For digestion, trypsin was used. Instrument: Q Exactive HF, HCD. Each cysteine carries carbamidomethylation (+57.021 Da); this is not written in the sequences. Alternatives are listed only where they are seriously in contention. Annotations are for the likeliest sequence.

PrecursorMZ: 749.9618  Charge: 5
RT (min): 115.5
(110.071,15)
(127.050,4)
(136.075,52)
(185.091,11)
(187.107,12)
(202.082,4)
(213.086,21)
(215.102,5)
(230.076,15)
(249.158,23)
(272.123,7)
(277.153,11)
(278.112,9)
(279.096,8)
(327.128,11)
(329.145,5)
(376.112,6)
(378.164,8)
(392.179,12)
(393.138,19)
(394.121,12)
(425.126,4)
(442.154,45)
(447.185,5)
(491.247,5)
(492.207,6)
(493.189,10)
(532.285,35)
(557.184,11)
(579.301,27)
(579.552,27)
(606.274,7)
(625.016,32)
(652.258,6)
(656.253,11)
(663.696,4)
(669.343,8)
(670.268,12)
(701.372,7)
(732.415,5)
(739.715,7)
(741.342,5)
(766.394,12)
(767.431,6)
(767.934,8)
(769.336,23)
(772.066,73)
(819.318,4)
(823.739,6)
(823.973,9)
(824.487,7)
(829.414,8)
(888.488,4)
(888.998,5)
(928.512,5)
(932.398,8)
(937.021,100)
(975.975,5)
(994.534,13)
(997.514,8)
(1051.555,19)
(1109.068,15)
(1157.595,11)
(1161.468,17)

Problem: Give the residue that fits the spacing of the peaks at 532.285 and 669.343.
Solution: The separation is 137.058, consistent with histidine (H) at residue mass 137.059.

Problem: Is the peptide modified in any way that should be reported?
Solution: Nope.

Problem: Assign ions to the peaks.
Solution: y4 = 532.29, y5 +H = 669.34, y9 = 997.51, y14++ = 767.43, y15++ +L = 823.97, y16++ +E = 888.49, y17++ +P = 937.02, y17+++ = 625.02, y18++ +D = 994.53, y19++ +N = 1051.56, y19+++ = 701.37, y20++ +D = 1109.07, y20+++ = 739.72, y21++ +P = 1157.60, y21+++ = 772.07, y23+++ +GD = 829.41, b2 +IY = 277.15, b3 +D = 392.18, b5 +YD = 670.27, b6 +V = 769.34, b7 +Y = 932.40, b9 +ND = 1161.47, y17-NH3++ = 928.51, b5-H2O = 652.26, a2 = 249.16, a6 = 741.34, internal-DP-CO = 185.09, internal-DV-CO = 187.11, internal-ND-CO = 202.08, internal-DP = 213.09, internal-DV = 215.10, internal-ND = 230.08, internal-DVG = 272.12, internal-YN = 278.11, internal-YD = 279.10, internal-PDN = 327.13, internal-NDV = 329.15, internal-YDV = 378.16, internal-YND = 393.14, internal-DYD = 394.12, internal-DPDN = 442.15, internal-DVYN = 492.21, internal-DYDV = 493.19, internal-YDYD = 557.18, imm. H = 110.07, imm. Y = 136.08, y14++ isotope = 767.93

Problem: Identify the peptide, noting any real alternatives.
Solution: IYDYDVYNDVGDPDNDPELARPVIGGLTHPYPR
Estimated probability: 99%
Next best: none found